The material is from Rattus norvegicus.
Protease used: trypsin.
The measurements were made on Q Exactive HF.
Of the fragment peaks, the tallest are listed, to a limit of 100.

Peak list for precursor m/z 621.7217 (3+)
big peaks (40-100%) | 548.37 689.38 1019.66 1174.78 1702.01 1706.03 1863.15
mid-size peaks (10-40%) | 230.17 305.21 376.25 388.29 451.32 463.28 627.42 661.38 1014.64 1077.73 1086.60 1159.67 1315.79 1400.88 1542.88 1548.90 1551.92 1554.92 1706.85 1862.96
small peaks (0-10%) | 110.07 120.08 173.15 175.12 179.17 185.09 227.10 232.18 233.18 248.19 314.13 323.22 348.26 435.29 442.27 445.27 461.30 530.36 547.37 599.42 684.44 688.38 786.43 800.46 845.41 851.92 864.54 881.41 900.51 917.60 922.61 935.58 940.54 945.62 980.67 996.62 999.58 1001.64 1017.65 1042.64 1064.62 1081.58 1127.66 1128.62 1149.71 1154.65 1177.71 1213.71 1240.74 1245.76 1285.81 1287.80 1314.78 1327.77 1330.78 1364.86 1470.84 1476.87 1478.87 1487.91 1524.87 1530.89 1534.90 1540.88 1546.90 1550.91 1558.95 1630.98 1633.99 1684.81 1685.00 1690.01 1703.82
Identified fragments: 451.32 y1 +K[TMTpro], 548.37 y2 +P, 980.67 y3 +K[TMTpro], 1077.73 y4 +P, 1174.78 y5 +P, 1400.88 y7 +PE, 1487.91 y8 +S, 376.25 b1 +[TMTpro]-A, 463.28 b2 +S, 689.38 b4 +PE, 786.43 b5 +P, 1315.79 b7 +PK[TMTpro], 530.36 y2-H2O, 1285.81 y6-H2O, 445.27 b2-H2O, 348.26 a1, 435.29 a2, 661.38 a4, 1287.80 a7, 1863.15 parent, 314.13 int SPE, 627.42 int PPK[TMTpro], 305.21 whole tag
Best hit: [TMTpro]-ASPEPPK[TMTpro]PK[TMTpro] - 99%
Modifications: a TMTpro tag on the N-terminus, a TMTpro tag on K7 and a TMTpro tag on K9; Elemental formula: C67[13C]21H146N14[15N]6O22; Mass error: -0.8 ppm; Explained intensity: 44%; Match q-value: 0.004; Protein: RCG29987 (Lrtm2, A6IL81); Taxon: Rattus norvegicus; Residues the ladder does not order: P3-E4